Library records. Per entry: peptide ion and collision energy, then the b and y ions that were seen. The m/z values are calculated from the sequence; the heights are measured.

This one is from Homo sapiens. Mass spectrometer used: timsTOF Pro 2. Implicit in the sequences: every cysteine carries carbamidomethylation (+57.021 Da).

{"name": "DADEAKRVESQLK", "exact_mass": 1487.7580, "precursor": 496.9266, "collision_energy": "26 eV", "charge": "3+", "masses": [260.197, 302.098, 388.255, 393.691, 430.253, 431.141, 475.287, 494.301, 529.819, 594.341, 604.330, 651.854, 671.833, 687.373], "heights": [33, 24, 31, 35, 37, 45, 16, 32, 43, 56, 27, 100, 7, 31], "annotation": ["y2", "b3", "y3", "b7^2", "y7^2", "b4", "y4", "y8^2", "y9^2", "y10^2", "y5", "y11^2", "b12^2", "y12^2"]}

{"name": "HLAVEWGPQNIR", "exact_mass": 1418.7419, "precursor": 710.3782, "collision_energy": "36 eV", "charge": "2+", "masses": [251.150, 322.187, 402.246, 421.256, 550.298, 627.357, 684.379, 870.458, 999.501, 1018.510, 1098.569, 1169.606, 1282.690], "heights": [100, 50, 39, 41, 80, 34, 89, 69, 88, 38, 72, 39, 19], "annotation": ["b2", "b3", "y3", "b4", "b5", "y5", "y6", "y7", "y8", "b9", "y9", "y10", "y11"]}

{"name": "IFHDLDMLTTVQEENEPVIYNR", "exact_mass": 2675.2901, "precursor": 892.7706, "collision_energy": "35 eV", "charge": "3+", "masses": [289.162, 381.219, 398.219, 436.702, 452.225, 502.762, 513.246, 543.768, 565.309, 594.292, 626.330, 643.826, 664.378, 695.833, 707.855, 741.357, 745.368, 761.430, 836.898, 846.415, 872.397, 890.473, 958.441, 985.481, 1004.516, 1006.967, 1056.501, 1086.529, 1113.043, 1133.559, 1262.601, 1286.645, 1390.660, 1414.703, 1543.746], "heights": [53, 67, 23, 34, 38, 38, 7, 44, 100, 14, 32, 29, 24, 13, 35, 6, 34, 35, 26, 31, 7, 17, 22, 29, 23, 7, 17, 13, 17, 19, 29, 25, 21, 31, 14], "annotation": ["y2", "y6^2", "b3", "b7^2", "y3", "y8^2", "b4", "b9^2", "y4", "b10^2", "b5", "b11^2", "y5", "y11^2", "b12^2", "b6", "y12^2", "y6", "b14^2", "y14^2", "b7", "y7", "b16^2", "b8", "y8", "b17^2", "b18^2", "b9", "b19^2", "y9", "y10", "b11", "y11", "b12", "b13"]}

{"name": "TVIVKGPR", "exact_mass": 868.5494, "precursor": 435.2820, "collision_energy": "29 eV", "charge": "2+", "masses": [314.207, 329.193, 457.288, 556.357, 669.441], "heights": [7, 56, 46, 97, 100], "annotation": ["b3", "y3", "y4", "y5", "y6"]}

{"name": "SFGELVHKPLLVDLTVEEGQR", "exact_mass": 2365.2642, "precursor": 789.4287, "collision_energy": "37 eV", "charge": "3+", "masses": [292.129, 359.180, 360.199, 409.704, 421.172, 449.743, 489.242, 498.269, 534.256, 554.811, 573.293, 611.353, 618.284, 633.324, 660.887, 717.353, 718.401, 734.904, 770.383, 774.943, 798.951, 818.400, 825.467, 898.478, 917.015, 931.484, 939.522, 973.557, 1004.044, 1032.554, 1046.511, 1066.589, 1108.615, 1145.580, 1221.699, 1258.664, 1320.767, 1435.794, 1468.801, 1596.896], "heights": [82, 38, 48, 25, 65, 43, 28, 18, 62, 85, 38, 31, 48, 7, 15, 100, 34, 46, 7, 10, 38, 53, 19, 35, 51, 16, 19, 31, 40, 20, 32, 38, 8, 34, 20, 8, 35, 7, 18, 8], "annotation": ["b3", "y6^2", "y3", "y7^2", "b4", "b8^2", "y4", "b9^2", "b5", "b10^2", "y10^2", "b11^2", "y5", "b6", "b12^2", "y6", "b13^2", "y13^2", "b7", "b14^2", "y14^2", "y7", "b15^2", "b8", "y16^2", "y8", "b17^2", "y17^2", "b18^2", "b19^2", "y9", "y19^2", "b10", "y10", "b11", "y11", "b12", "b13", "y13", "y14"]}

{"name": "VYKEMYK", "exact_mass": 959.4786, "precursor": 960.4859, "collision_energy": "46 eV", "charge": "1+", "masses": [310.176, 441.217, 520.277, 570.259, 651.317, 698.354, 814.380], "heights": [69, 100, 50, 31, 39, 14, 29], "annotation": ["y2", "y3", "b4", "y4", "b5", "y5", "b6"]}

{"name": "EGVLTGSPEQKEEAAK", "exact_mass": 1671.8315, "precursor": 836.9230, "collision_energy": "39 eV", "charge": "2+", "masses": [218.150, 286.140, 289.187, 399.224, 418.230, 500.271, 547.272, 557.293, 644.325, 675.367, 803.426, 870.420, 998.479, 1029.521, 1116.553, 1173.575, 1255.616, 1274.622, 1384.659, 1387.706], "heights": [15, 63, 74, 81, 34, 77, 100, 69, 33, 29, 34, 55, 42, 67, 34, 41, 92, 70, 30, 85], "annotation": ["y2", "b3", "y3", "b4", "y4", "b5", "y5", "b6", "b7", "y6", "y7", "b9", "b10", "y9", "y10", "y11", "b12", "y12", "b13", "y13"]}

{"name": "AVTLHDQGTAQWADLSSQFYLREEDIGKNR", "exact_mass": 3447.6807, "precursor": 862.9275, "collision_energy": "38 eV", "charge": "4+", "masses": [272.160, 294.185, 474.278, 497.751, 522.303, 558.791, 561.781, 587.362, 637.330, 654.820, 690.339, 696.865, 702.389, 747.852, 765.389, 770.399, 834.429, 877.945, 921.461, 923.458, 978.003, 994.495, 1035.516, 1071.035, 1122.554, 1164.074, 1228.104, 1308.633, 1309.635, 1379.670, 1431.670], "heights": [10, 27, 45, 42, 10, 82, 63, 36, 18, 42, 42, 17, 21, 20, 9, 18, 11, 39, 42, 10, 44, 9, 100, 49, 64, 69, 10, 9, 9, 9, 23], "annotation": ["b3", "y5^2", "y4", "b10^2", "b5", "y9^2", "b11^2", "y5", "b6", "b12^2", "b13^2", "y11^2", "y6", "b14^2", "b7", "y12^2", "y13^2", "y14^2", "y15^2", "b9", "y16^2", "b10", "y17^2", "y18^2", "b11", "y19^2", "y20^2", "b12", "b23^2", "b13", "b25^2"]}

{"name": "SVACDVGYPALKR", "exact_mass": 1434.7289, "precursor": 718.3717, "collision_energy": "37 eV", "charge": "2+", "masses": [258.145, 303.214, 418.175, 487.335, 533.202, 584.388, 632.271, 689.292, 747.451, 804.473, 852.356, 903.541, 1018.568, 1133.530, 1178.599, 1249.636], "heights": [9, 9, 17, 7, 7, 100, 13, 7, 3, 52, 3, 14, 29, 8, 11, 3], "annotation": ["b3", "y2", "b4", "y4", "b5", "y5", "b6", "b7", "y6", "y7", "b8", "y8", "y9", "b11", "y10", "y11"]}

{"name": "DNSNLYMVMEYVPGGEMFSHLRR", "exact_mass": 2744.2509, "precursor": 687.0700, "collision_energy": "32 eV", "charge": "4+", "masses": [473.756, 566.788, 595.298, 643.825, 693.359, 774.891, 838.340, 839.412], "heights": [66, 67, 12, 84, 100, 46, 26, 47], "annotation": ["y7^2", "y9^2", "y10^2", "y11^2", "y12^2", "y13^2", "b7", "y14^2"]}

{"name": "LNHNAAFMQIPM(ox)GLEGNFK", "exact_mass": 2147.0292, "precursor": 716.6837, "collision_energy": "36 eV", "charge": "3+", "masses": [294.181, 514.243, 570.785, 619.311, 899.419, 1008.482, 1017.980, 1027.478, 1140.562, 1380.665], "heights": [100, 14, 59, 14, 12, 32, 64, 43, 59, 70], "annotation": ["y2", "b9^2", "b10^2", "b11^2", "b8", "y9", "y18^2", "b9", "b10", "y12"]}